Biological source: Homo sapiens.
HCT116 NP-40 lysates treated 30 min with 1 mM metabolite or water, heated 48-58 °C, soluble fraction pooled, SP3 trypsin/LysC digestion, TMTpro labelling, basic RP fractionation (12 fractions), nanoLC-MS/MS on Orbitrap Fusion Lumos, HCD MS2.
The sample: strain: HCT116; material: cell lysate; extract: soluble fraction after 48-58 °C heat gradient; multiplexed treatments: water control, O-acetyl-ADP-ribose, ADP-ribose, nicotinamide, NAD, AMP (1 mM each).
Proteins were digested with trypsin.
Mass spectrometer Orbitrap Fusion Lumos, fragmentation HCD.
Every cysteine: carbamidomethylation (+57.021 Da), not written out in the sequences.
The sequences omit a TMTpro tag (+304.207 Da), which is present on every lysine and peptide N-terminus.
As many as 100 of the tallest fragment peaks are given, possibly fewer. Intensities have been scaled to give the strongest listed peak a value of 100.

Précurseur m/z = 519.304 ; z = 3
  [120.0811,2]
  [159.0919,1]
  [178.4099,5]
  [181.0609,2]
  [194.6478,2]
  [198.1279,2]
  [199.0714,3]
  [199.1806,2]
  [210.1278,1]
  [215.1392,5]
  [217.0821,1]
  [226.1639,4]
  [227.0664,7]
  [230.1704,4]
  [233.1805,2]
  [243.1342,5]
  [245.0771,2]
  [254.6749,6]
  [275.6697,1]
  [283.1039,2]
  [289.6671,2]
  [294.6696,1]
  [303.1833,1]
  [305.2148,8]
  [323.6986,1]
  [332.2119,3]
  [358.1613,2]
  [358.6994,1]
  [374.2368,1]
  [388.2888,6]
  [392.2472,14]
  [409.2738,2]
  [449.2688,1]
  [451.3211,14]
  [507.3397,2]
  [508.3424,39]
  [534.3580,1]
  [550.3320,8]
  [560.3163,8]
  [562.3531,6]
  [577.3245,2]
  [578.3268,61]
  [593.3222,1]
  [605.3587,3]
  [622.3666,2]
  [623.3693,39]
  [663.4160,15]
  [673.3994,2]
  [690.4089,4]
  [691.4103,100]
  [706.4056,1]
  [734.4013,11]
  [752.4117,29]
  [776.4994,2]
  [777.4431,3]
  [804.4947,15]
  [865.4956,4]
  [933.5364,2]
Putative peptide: SWLIEDGK
Probability correct: 99%
PTMs: only the fixed ones; Formula: C59[13C]14H116N12[15N]4O20; Intensity explained: 86%; Bond coverage: 7 of 7; Organism: Homo sapiens; Cleavage: one end was not made by the enzyme
Fragment assignments: imm(W) = 159.0919; int(IE-CO) = 215.1392; int(ED-CO) = 217.0821; y1^2+ = 226.1639; int(ED-H2O) = 227.0664; int(IE) = 243.1342; int(ED) = 245.0771; y2^2+ = 254.6749; y3-H2O^2+ = 303.1833; intact tag = 305.2148; int(IED) = 358.1613; b1 = 392.2472; y1 = 451.3211; y2 = 508.3424; a2 = 550.3320; b2-H2O = 560.3163; b2 = 578.3268; y3-H2O = 605.3587; y3 = 623.3693; a3 = 663.4160; b3-H2O = 673.3994; b3 = 691.4103; y4-H2O = 734.4013; y4 = 752.4117; a4 = 776.4994; b4 = 804.4947; y5 = 865.4956; b5 = 933.5364